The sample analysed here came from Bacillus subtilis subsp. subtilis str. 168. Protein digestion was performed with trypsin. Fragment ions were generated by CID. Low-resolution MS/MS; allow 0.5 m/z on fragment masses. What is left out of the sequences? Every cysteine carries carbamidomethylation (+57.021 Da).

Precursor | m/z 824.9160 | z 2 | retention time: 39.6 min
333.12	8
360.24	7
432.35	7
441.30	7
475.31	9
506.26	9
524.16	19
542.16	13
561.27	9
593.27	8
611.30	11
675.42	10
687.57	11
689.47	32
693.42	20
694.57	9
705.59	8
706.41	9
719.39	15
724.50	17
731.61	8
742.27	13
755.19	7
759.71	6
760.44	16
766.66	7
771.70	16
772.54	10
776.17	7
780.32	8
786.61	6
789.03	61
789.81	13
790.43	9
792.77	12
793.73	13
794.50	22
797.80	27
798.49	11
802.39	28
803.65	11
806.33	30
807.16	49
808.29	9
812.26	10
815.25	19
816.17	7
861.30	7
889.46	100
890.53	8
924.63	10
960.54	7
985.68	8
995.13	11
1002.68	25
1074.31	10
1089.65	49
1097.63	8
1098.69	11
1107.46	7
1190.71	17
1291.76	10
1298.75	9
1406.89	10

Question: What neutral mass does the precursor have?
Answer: Using (m/z − 1.00728) × 2, the mass is 1647.817 Da.

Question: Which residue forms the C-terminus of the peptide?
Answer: Lysine [K].

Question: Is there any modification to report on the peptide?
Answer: Nope.

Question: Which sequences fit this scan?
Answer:
1. EIDTTSLSIQEVADK (almost certain)

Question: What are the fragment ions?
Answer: 333.12: y3; 432.35: y4; 441.30: b4-H2O; 542.16: b5-H2O; 561.27: y5; 689.47: y6; 760.44: b7; 802.39: y7; 889.46: y8; 890.53: y8 13C; 960.54: b9; 985.68: y9-NH3; 1002.68: y9; 1089.65: y10; 1190.71: y11; 1291.76: y12; 1298.75: b12-H2O; 1406.89: y13

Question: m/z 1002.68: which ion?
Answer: The signal at m/z 1002.68 corresponds to y9, namely the last 9 residues (LSIQEVADK), charge 1+.

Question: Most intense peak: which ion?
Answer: m/z 889.46 is due to y8, that is, the last 8 residues (SIQEVADK), charge 1+.

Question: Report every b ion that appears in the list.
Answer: b7 and b9.